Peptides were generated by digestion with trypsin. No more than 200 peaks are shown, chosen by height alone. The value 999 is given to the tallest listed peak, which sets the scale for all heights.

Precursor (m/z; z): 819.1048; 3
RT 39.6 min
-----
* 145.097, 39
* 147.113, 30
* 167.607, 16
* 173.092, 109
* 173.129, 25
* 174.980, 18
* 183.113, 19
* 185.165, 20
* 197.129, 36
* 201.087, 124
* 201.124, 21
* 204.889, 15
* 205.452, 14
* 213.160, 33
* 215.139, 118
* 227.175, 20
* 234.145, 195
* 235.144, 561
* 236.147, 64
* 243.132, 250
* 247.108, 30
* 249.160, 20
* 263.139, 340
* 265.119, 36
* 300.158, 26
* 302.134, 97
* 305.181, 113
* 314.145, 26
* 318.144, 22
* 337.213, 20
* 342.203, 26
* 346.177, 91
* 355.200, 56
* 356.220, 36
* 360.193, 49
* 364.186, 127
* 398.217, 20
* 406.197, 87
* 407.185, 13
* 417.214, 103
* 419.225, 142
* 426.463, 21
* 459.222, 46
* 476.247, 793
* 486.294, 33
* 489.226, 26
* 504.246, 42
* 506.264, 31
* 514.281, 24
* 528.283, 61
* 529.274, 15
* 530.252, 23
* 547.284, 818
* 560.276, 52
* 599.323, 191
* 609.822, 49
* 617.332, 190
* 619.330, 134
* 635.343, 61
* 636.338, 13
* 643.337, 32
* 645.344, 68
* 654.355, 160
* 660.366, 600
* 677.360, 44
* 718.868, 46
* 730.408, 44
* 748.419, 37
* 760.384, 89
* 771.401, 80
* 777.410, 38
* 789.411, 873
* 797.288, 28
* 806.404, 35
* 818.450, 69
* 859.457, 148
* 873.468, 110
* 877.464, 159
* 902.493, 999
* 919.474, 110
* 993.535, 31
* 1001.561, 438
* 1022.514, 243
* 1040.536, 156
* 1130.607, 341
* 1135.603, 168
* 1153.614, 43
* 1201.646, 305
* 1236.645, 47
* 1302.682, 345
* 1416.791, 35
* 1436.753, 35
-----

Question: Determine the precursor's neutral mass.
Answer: The calculation (m/z − 1.00728) × 3 returns 2454.293 Da.

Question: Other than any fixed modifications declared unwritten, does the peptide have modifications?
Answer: No, none.

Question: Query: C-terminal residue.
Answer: Lysine, symbol K.

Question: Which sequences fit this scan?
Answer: VYTASILEYLTAEVLELAGNASK [99%]

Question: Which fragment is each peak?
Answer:
y1 147.113
y2 234.145
y3 305.181
y4 419.225
y5 476.247
y6 547.284
y7 660.366
y8 789.411
y9 902.493
y10 1001.561
y11 1130.607
y12 1201.646
y13 1302.682
b2 263.139
b3 364.186
b6 635.343
b7 748.419
b8 877.464
b9 1040.536
b10 1153.614
y5-NH3 459.222
y6-H2O 529.274
y6-NH3 530.252
y7-NH3 643.337
y8-H2O 771.401
b3-H2O 346.177
b4-H2O 417.214
b5-H2O 504.246
b6-H2O 617.332
b7-H2O 730.408
b8-H2O 859.457
b9-H2O 1022.514
b10-H2O 1135.603
b11-H2O 1236.645
a2 235.144
internal-TA-CO 145.097
internal-TA 173.092
internal-SI-CO 173.129
internal-SI-H2O 183.113
internal-VL-CO 185.165
internal-LT-H2O 197.129
internal-AE 201.087
internal-SI 201.124
internal-VL 213.160
internal-LT 215.139
internal-IL 227.175
internal-LE 243.132
internal-YT-H2O 247.108
internal-YT 265.119
internal-TAE 302.134
internal-AGNA 314.145
internal-EVL 342.203
internal-ILE 356.220
internal-LEY 406.197
a2 isotope 236.147